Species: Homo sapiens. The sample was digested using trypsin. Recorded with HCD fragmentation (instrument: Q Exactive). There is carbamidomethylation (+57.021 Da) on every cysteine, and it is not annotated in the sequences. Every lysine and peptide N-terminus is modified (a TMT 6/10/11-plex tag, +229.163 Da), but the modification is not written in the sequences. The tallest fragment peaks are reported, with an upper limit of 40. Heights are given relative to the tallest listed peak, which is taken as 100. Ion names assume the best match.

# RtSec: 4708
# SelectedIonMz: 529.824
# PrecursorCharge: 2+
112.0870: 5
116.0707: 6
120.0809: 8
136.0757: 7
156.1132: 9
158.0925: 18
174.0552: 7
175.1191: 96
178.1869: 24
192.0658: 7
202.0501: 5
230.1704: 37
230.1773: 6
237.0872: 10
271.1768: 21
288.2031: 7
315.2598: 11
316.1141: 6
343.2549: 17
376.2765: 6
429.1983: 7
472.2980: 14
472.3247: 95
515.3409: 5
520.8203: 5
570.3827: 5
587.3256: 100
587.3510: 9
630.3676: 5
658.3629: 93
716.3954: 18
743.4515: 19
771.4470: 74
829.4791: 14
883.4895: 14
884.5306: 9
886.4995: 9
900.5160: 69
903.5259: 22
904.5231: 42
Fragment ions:
112.0870 imm R-NH3
158.0925 y1-NH3
175.1191 y1
230.1704 tag ion
271.1768 y2-NH3
288.2031 y2
315.2598 a1
316.1141 int EDA
343.2549 b1
429.1983 int EDAL
472.2980 b2
472.3247 y4
520.8203 prec-H2O^2
587.3256 b3
587.3510 y5
630.3676 a4
658.3629 b4
716.3954 y6
743.4515 a5
771.4470 b5
884.5306 b6
Peptide: LEDALLR (prob. 0.99)
Chemical formula: C44[13C]4H84N11[15N]O14 | Calculated mass: 1057.6334 Da | Intensity explained: 71% | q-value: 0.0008 | Protein match: Synemin (SYNM, O15061) | Protein positions: 251-257 | Protein's organism: Homo sapiens | Neutral mass: 1057.633 Da | Residues the ladder does not order: none